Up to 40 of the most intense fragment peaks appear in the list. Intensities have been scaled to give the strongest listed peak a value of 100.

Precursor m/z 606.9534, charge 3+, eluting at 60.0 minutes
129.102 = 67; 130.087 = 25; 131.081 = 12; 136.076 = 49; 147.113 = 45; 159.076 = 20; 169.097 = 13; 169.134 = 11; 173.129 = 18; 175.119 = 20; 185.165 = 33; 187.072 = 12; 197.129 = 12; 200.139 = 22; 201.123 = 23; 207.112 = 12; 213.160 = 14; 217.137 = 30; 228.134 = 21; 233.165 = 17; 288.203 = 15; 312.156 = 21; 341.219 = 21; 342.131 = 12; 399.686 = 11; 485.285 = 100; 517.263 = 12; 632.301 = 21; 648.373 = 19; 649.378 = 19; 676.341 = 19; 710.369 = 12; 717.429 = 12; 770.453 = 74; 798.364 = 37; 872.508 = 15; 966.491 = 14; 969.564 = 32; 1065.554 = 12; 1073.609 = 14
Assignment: LVADYSAEATPEDYFK
Reliability: about even, 60%
Lower-ranked matches: none in contention
Neutral mass: 1817.838 Da
Annotation: y1-H2O (129.102), y1-NH3 (130.087), imm(Y) (136.076), y1 (147.113), a2 (185.165), b2 (213.160), int. PED (342.131), y6^2+ (399.686), y6 (798.364)

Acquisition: The sample originates from Maribacter sp. MAR_2009_72. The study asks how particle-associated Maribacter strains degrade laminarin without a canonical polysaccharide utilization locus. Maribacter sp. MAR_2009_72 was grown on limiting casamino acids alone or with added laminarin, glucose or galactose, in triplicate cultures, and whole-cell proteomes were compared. The protein sample was treated with trypsin for digestion. Recorded with HCD fragmentation (instrument: Q Exactive HF).